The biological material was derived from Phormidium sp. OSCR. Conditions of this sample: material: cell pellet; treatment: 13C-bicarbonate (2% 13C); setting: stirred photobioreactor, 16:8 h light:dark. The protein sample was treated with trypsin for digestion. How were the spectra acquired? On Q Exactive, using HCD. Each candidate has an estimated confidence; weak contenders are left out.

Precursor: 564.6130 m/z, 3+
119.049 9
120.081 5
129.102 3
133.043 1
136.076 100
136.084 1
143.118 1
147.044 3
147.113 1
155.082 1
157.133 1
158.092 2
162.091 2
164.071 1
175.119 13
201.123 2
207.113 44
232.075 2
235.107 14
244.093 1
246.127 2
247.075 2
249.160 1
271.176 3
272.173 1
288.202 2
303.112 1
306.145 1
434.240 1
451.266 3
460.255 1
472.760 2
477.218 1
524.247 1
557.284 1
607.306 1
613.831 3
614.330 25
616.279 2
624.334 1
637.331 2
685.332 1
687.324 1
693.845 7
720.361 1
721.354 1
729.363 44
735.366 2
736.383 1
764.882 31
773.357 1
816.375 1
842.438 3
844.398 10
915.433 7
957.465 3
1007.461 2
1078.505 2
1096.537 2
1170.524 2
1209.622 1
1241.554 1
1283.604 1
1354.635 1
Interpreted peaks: 175.119 [y1 +R]; 288.202 [y2 +L]; 451.266 [y3 +Y]; 614.330 [y4 +Y]; 729.363 [y5 +D]; 842.438 [y6 +L]; 957.465 [y7 +D]; 557.284 [y8++ +R]; 613.831 [y9++ +I]; 693.845 [y10++ +C[+57.0215]]; 764.882 [y12++ +AA]; 235.107 [b2 +YA]; 306.145 [b3 +A]; 735.366 [b6 +C[+57.0215]IR]; 1078.505 [b9 +DLD]; 1241.554 [b10 +Y]; 158.092 [y1-NH3]; 271.176 [y2-NH3]; 434.240 [y3-NH3]; 1096.537 [y8-NH3]; 1209.622 [y9-NH3]; 685.332 [y10-NH3++]; 720.361 [y11-H2O++]; 207.113 [a2]; 232.075 [int. AC[+57.0215]]; 303.112 [int. AAC[+57.0215]]; 133.043 [immonium C(cam)]; 136.076 [immonium Y]
Leading candidate: YAAC[+57.0215]IRDLDYYLR - 0.99
Modifications: carbamidomethylation on C4; Theoretical neutral mass: 1690.8137 Da; Precursor error: +2.0 ppm; Explained intensity: 80%; Neutral mass: 1690.817 Da; Residues the ladder does not order: none